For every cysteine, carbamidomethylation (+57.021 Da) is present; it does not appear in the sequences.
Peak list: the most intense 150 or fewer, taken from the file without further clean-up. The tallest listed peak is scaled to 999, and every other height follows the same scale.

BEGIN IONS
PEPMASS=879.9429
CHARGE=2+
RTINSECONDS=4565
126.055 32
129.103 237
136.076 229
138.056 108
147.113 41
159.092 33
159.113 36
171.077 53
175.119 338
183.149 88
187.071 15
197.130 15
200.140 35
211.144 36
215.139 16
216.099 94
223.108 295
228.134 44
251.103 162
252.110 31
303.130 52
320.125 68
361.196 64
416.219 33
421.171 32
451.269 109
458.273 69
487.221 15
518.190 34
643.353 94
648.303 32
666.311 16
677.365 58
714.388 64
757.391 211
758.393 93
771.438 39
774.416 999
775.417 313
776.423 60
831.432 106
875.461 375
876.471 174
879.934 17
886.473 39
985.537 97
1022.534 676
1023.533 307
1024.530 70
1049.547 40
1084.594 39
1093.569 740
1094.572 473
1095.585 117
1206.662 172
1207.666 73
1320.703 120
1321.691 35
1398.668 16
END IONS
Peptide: SYSTNLAFTPPEYLR
Posterior probability: 99%
Close rivals: none
Mods: none; Chemical formula: C81H119N19O25; Calculated mass: 1757.8625 Da; Matched intensity: 81%; Bond coverage: 10 of 14; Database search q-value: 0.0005; Neutral mass: 1757.871 Da; Stretches of unproven order: S1-Y2, S3-T4, P11-E12, Y13-L14
What each peak is: 136.08 Imm-Y, 175.12 y1, 200.14 internal NL-CO, 216.10 internal TN, 223.11 a2, 228.13 internal NL, 251.10 b2, 303.13 internal STN, 320.13 b3-H2O, 421.17 b4-H2O, 451.27 y3, 487.22 internal PPEY, 648.30 b6-H2O, 666.31 b6, 677.37 y5, 757.39 y6-NH3, 758.39 y6-NH3 M+1, 774.42 y6, 775.42 y6 M+1, 776.42 y6 M+2, 875.46 y7, 876.47 y7 M+1, 1022.53 y8, 1023.53 y8 M+1, 1024.53 y8 M+2, 1093.57 y9, 1094.57 y9 M+1, 1095.59 y9 M+2, 1206.66 y10, 1207.67 y10 M+1, 1320.70 y11

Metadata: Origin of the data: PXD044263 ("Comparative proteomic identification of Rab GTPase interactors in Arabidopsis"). The sample was prepared from Arabidopsis thaliana. Sample details: strain: Col-0; material: roots; treatment: naphthyl acetic acid; dose: 5 µM; time: 3 days after treatment (17 days growth); medium: 0.3x Murashige and Skoog, 1% sucrose, liquid; extract: anti-GFP co-immunoprecipitation of crosslinked microsomes. The digesting enzyme was trypsin. Spectra were acquired on Q Exactive.